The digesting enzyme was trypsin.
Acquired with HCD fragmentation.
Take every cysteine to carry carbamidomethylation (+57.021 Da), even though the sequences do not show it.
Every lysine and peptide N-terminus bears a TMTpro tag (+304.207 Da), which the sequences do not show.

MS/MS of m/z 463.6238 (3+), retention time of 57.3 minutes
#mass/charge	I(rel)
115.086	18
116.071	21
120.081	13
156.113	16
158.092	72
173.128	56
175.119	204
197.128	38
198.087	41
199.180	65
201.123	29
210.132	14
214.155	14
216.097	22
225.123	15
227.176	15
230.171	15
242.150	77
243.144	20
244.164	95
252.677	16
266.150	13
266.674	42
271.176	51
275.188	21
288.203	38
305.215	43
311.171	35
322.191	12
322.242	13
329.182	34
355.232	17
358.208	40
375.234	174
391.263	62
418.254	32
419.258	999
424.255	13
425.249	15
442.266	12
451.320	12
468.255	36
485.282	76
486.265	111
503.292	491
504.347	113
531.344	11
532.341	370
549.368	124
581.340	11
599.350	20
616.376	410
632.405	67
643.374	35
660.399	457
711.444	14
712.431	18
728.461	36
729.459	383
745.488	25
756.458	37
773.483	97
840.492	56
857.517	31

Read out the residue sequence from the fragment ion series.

Charge 3+ and m/z 463.6238 put the neutral mass of the precursor at 1387.850 Da.

y-ion ladder, read starting at the C-terminus, from H2O plus a proton (19.018):
y1 175.119: +156.101 = R
y2 288.203: +113.084 = L/I
y3 375.234: +87.031 = S
y4 503.292: +128.058 = Q
y5 616.376: +113.084 = L/I
y6 729.459: +113.083 = L/I
y7 857.517: +128.058 = Q
From the final y ion to the full peptide (MH+): 531.34 = a gap, perhaps A + R, or L/I + N, or Q + V, after taking off the terminal +304.21

b series, read from the N-terminus, starting from a proton (1.007):
b1 419.258: +418.251 = N with the terminal +304.21
b2 532.341: +113.083 = L/I
b3 660.399: +128.058 = Q
b4 773.483: +113.084 = L/I

The match is NLQLIQSIR (calculated mass 1387.847 Da). Telling L from I takes more than these masses.

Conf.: 99%
Identified fragments: b1+ = 419.258, y4+ = 503.292, b3+ = 660.399, y5+ = 616.376, y6+ = 729.459, b2+ = 532.341, y1+ = 175.119, y3+ = 375.234, a2+ = 504.347, y4-NH3+ = 486.265, b4+ = 773.483, LQ internal = 242.150, y4-H2O+ = 485.282, y1-NH3+ = 158.092, a3+ = 632.405, LI-CO internal = 199.180, a1+ = 391.263, y7-NH3+ = 840.492, SI-CO internal = 173.128, y2-NH3+ = 271.176, intact tag = 305.215, QS-H2O internal = 198.087, y3-NH3+ = 358.208, y2+ = 288.203, b4-NH3+ = 756.458, IQS-H2O internal = 311.171, b3-NH3+ = 643.374, IQS internal = 329.182, y7+ = 857.517, SI internal = 201.123, a4+ = 745.488, QS internal = 216.097, y5-NH3+ = 599.350, y4-H2O++ = 243.144, y6-NH3+ = 712.431, LQL internal = 355.232, LI internal = 227.176, y6-H2O+ = 711.444, LQ-CO internal = 214.155, LIQS internal = 442.266